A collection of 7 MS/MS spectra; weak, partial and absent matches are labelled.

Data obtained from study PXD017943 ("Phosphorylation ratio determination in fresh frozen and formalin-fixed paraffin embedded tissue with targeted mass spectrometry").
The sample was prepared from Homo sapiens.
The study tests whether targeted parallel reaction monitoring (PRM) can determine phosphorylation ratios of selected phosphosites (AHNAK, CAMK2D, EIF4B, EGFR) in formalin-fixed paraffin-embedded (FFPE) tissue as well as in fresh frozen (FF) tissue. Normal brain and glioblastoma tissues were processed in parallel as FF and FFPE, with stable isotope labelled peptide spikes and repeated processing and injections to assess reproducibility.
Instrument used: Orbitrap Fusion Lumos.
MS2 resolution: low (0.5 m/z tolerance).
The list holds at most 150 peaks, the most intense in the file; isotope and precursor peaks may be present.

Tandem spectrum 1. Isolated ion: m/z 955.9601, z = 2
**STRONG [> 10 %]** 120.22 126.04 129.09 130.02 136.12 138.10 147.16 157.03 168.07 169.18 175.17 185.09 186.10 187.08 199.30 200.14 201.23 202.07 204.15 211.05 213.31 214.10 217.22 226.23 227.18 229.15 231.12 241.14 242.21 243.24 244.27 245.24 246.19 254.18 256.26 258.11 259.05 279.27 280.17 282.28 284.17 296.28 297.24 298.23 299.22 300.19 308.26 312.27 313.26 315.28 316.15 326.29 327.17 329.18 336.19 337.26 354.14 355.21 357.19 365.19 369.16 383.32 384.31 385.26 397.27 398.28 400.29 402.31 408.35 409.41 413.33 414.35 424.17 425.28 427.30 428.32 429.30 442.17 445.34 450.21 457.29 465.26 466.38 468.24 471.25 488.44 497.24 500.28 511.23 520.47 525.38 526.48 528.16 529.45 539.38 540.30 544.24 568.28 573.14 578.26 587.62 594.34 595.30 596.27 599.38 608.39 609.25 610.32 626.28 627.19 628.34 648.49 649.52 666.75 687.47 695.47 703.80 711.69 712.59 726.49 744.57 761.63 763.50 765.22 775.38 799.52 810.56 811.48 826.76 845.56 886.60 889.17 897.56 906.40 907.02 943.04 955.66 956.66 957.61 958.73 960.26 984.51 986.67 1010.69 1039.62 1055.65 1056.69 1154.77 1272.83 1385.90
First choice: VEQALSEVASSLQS(ph)SAPK
Estimated confidence: probable
Other contenders: VEQALSEVASSLQSS(ph)APK [outside chance]
Same sequence; the site is what is uncertain.
Explained peaks (top candidate): y1 +K 147.16, y2 +P 244.27, y3 +A 315.28, y4 +S 402.31, y7 +LQS(ph) 810.56, y8 +S 897.56, y9 +S 984.51, y10 +A 1055.65, y11 +V 1154.77, b2 +VE 229.15, b3 +Q 357.19, b4 +A 428.32, y1-H2O 129.09, y2-H2O 226.23, y5-H3PO4 471.25, y6-H3PO4 599.38, y8-H3PO4 799.52, y9-H3PO4 886.60, y11-H3PO4 1056.69, y13-H3PO4 1272.83, y14-H3PO4 1385.90, a3 329.18, a4 400.29, precursor-H3PO4++ 907.02, b4 isotope 429.30

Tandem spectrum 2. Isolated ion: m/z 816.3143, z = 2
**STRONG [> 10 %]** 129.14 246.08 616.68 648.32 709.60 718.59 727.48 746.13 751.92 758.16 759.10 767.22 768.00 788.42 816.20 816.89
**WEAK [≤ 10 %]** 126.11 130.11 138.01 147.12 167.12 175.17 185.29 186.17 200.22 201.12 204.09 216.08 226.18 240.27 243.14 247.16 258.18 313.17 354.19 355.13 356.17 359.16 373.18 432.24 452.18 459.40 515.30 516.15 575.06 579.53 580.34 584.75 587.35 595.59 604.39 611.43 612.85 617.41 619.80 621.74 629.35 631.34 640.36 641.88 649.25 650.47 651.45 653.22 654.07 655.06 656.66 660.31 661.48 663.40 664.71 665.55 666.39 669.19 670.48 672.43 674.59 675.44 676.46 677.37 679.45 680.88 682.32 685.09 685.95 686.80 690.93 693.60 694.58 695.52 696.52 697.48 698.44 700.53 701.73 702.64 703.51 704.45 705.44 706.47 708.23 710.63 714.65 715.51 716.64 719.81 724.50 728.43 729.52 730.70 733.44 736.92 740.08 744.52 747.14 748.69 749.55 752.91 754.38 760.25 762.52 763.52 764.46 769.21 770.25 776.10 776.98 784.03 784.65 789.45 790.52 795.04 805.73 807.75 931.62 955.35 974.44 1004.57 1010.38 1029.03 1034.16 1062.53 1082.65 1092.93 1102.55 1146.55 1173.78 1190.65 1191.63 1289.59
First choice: AGS(ph)RPQS(ph)PSGDADAR
Estimated confidence: probable
Other contenders: AGS(ph)RPQSPS(ph)GDADAR [outside chance]
Same sequence; the site is what is uncertain.
Explained peaks (top candidate): y1 +R 175.17, y2 +A 246.08, y4 +AD 432.24, y6 +GD 604.39, y8 +PS 788.42, b2 +AG 129.14, b4 +S(ph)R 452.18, b6 +PQ 677.37, y11-H3PO4 1082.65, b4-H3PO4 354.19, b7-H3PO4 746.13, b9-H2O 1010.38, b11-H3PO4 1102.55, precursor-H3PO4++ 767.22, b7-H3PO4 isotope 747.14, y8 isotope 789.45

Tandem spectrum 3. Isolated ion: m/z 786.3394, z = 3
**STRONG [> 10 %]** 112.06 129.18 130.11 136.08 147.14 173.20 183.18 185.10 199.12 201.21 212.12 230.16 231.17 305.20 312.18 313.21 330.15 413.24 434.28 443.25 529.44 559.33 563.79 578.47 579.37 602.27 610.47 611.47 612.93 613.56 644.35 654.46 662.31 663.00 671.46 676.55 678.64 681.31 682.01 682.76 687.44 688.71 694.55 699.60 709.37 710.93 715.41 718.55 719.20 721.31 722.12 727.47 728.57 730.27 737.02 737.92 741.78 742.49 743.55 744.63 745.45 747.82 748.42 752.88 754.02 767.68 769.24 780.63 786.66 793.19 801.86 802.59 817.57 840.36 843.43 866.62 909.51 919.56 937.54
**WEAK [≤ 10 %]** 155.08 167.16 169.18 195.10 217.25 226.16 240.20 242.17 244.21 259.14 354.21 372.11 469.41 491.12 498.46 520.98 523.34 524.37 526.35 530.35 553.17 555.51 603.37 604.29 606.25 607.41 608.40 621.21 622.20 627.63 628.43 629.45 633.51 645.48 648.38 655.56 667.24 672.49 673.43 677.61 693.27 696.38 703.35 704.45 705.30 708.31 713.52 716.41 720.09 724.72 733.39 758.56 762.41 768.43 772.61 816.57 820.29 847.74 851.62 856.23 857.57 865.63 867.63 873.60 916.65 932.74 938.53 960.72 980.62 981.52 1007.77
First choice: EAETKS(ph)PLVS(ph)PSKS(ph)LEEGTK
Estimated confidence: favoured
Other contenders: EAET(ph)KSPLVS(ph)PSKS(ph)LEEGTK [outside chance]; EAETKS(ph)PLVSPS(ph)KS(ph)LEEGTK [outside chance]; EAETKS(ph)PLVS(ph)PS(ph)KSLEEGTK [outside chance]
Same sequence; the site is what is uncertain.
Explained peaks (top candidate): y1 +K 147.14, y3 +GT 305.20, y4 +E 434.28, y7 +S(ph)LE 843.43, y10++ +PSK 578.47, y14++ 816.57, b2 +EA 201.21, b3 +E 330.15, b5 +TK 559.33, y1-H2O 129.18, b9-H3PO4 937.54, precursor-H3PO4+++ 754.02, b9-H3PO4 isotope 938.53

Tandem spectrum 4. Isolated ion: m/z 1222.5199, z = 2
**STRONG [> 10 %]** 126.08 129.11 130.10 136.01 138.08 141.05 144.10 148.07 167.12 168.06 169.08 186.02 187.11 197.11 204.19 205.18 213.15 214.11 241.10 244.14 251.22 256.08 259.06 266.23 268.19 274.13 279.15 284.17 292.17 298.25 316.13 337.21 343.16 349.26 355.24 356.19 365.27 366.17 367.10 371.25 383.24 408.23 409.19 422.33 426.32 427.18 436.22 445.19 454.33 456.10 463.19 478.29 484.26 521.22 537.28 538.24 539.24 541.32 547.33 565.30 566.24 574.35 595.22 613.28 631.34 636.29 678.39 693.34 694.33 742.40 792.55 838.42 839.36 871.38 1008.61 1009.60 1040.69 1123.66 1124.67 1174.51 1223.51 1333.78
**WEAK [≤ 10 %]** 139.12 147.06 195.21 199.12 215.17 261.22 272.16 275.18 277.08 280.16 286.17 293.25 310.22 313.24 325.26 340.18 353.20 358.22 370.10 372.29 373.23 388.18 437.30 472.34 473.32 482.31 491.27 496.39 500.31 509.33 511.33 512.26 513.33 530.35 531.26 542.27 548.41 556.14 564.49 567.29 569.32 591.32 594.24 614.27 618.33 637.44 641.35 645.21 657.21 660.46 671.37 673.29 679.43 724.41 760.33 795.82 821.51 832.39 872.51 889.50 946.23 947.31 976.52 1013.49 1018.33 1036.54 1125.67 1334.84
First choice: APVSVSC(cam)GGES(ph)PLDGIC(cam)LSESDK
Estimated confidence: secure
Explained peaks: y3 +SDK 349.26, y4 +E 478.29, y5 +S 565.30, y6 +L 678.39, y7 +C(cam) 838.42, y9 +GI 1008.61, y10 +D 1123.66, y12 +PL 1333.78, b2 +AP 169.08, b3 +V 268.19, b4 +S 355.24, b5 +V 454.33, b6 +S 541.32, y1-H2O 129.11, y2-H2O 244.14, y5-H2O 547.33, y6-H2O 660.46, b4-H2O 337.21, b5-H2O 436.22, b11-H3PO4 1013.49, a2 141.05, a5 426.32, y5 isotope 566.24, y6 isotope 679.43, y7 isotope 839.36, y9 isotope 1009.60, y10 isotope 1124.67, y12 isotope 1334.84

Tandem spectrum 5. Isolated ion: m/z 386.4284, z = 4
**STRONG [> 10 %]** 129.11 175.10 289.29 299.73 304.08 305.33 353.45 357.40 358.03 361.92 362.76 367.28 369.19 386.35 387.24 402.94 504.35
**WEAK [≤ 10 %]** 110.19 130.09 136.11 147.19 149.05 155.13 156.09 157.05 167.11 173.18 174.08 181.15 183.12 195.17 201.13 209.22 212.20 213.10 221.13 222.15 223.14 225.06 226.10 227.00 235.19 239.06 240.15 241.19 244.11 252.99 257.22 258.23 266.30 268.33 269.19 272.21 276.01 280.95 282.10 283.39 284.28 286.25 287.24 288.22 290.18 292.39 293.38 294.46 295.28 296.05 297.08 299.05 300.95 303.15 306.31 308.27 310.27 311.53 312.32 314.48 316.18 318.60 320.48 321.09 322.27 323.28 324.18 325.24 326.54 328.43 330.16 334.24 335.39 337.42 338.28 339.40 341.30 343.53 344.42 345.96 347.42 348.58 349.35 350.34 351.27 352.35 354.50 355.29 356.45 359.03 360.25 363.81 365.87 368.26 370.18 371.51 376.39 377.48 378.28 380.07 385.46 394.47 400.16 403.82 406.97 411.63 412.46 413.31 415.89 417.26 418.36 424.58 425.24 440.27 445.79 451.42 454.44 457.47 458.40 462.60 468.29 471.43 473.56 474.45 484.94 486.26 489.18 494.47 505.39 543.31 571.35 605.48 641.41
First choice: GS(ph)RGQHQAHSLER
Estimated confidence: probable
Explained peaks: y1 +R 175.10, y2 +E 304.08, y3 +L 417.26, y4 +S 504.35, y5 +H 641.41, b2 +GS(ph) 225.06, b7-H3PO4++ 367.28, b8-H3PO4++ 402.94, precursor-H3PO4++++ 361.92, H immonium 110.19, y3 isotope 418.36, y4 isotope 505.39

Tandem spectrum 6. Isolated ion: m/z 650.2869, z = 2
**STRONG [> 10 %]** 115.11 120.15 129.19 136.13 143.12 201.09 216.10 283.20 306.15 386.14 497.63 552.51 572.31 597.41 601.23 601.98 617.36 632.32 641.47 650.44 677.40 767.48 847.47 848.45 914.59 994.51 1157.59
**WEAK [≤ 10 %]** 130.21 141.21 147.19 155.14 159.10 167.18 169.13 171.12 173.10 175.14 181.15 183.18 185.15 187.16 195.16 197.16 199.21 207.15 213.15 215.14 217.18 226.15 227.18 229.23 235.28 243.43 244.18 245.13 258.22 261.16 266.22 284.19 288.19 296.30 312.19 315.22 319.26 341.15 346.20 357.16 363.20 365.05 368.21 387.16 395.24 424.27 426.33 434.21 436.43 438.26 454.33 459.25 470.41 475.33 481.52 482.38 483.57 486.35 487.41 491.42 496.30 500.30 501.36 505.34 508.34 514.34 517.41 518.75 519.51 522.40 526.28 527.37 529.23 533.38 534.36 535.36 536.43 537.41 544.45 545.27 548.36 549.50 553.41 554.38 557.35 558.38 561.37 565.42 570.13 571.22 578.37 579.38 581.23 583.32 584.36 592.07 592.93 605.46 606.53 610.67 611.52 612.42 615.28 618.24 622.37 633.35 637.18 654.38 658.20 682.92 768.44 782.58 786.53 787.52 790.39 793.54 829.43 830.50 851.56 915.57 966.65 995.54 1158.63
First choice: AAYFGIY(ph)DTAK
Estimated confidence: secure
Explained peaks: y1 +K 147.19, y3 +TA 319.26, y4 +D 434.21, y5 +Y(ph) 677.40, y6 +I 790.39, y7 +G 847.47, y8 +F 994.51, y9 +Y 1157.59, b2 +AA 143.12, b3 +Y 306.15, y1-H2O 129.19, b3-H2O 288.19, a2 115.11, precursor-H2O++ 641.47, F immonium 120.15, Y immonium 136.13, y8 isotope 995.54, y9 isotope 1158.63

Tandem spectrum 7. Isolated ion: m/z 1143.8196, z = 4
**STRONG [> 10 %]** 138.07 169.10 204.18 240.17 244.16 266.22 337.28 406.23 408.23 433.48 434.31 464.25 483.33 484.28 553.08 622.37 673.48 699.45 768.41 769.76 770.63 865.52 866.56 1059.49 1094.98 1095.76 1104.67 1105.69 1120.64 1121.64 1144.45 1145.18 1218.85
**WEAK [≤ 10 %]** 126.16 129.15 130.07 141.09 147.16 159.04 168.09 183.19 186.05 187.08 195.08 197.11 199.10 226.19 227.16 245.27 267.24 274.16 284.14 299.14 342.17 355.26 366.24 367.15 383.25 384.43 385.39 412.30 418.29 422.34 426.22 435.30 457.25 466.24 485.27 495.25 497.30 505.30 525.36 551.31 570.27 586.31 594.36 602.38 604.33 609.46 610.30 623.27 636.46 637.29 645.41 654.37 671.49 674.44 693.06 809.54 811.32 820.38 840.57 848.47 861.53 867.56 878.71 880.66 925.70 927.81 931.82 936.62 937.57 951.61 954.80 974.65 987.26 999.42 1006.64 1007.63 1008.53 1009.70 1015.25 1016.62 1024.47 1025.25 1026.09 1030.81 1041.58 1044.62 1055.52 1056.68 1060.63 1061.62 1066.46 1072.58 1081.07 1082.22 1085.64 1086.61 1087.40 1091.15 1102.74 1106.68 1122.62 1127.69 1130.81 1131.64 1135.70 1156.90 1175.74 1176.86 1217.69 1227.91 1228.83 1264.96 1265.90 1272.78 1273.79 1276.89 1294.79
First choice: unassigned